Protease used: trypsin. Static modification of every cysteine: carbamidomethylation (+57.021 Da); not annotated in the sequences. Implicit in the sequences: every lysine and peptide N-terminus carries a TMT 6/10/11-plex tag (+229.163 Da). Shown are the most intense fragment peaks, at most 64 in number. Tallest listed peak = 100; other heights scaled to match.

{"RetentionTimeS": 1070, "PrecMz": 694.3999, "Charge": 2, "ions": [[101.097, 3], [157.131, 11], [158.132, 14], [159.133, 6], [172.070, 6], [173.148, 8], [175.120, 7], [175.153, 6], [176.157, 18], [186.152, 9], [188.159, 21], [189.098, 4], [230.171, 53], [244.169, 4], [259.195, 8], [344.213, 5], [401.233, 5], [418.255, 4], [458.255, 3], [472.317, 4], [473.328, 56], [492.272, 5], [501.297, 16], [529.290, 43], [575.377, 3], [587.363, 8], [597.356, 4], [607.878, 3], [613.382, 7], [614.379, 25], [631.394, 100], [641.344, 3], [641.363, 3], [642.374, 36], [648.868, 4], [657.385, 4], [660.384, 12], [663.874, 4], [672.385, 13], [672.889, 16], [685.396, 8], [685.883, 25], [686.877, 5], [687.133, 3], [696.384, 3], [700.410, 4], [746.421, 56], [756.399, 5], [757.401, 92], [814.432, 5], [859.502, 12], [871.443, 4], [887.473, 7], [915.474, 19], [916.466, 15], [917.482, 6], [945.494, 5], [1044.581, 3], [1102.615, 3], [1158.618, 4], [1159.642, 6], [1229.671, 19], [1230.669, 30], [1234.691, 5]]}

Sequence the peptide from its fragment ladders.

The precursor ion (m/z 694.3999, charge 2+) has a neutral mass of 1386.785 Da.

Reading from the C-terminal end, the y series starts at water plus a proton (19.018):
y2 473.328: +454.310 = a mass that would fit K(+229.16) + P
y4 631.394: +158.066 = a mass that would fit A + S, or G + T
y5 746.421: +115.027 = perhaps D
y6 859.502: +113.081 = L/I
y8 1044.581: +185.079 = a mass that would fit A + N, or G + Q
How far from the last y ion to MH+? 343.21 = perhaps N, or G + G, after taking off the terminal +229.16

From a start of one proton (1.007), the b ions read from the N-terminal end:
b? 344.213: +343.206 = perhaps N, or G + G, after taking off the terminal +229.16
b? 401.233: +57.020 = G
b? 529.290: +128.057 = Q
b? 642.374: +113.084 = L/I
b? 757.401: +115.027 = perhaps D
b? 814.432: +57.031 = G
b? 915.474: +101.042 = T
Gap from the last b ion to MH+ - H2O: 454.31 = a mass that would fit K(+229.16) + P

These steps get as far as {343.206}GQL{115.027}GT{454.310}, leaving the gaps open. I and L are not distinguished.

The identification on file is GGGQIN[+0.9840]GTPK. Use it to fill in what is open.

343.206 Da is [+229.1629]-GG, whose residues add up to 343.206.
115.027 Da is N[+0.9840], whose residues add up to 115.027.
454.310 Da is PK[+229.1629], whose residues add up to 454.311.
Peptide mass: 1386.787 Da (calculated).

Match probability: 99%
Peak labels: intact tag (230.171), a1 (259.195), b2 (344.213), b3 (401.233), y2 (473.328), a4 (501.297), b4 (529.290), y4-H2O (613.382), a5 (614.379), y4 (631.394), b5 (642.374), precursor-H2O(2+) (685.396), precursor-NH3(2+) (685.883), y5 (746.421), b6 (757.401), b7 (814.432), y6 (859.502), a8 (887.473), b8 (915.474), y8 (1044.581)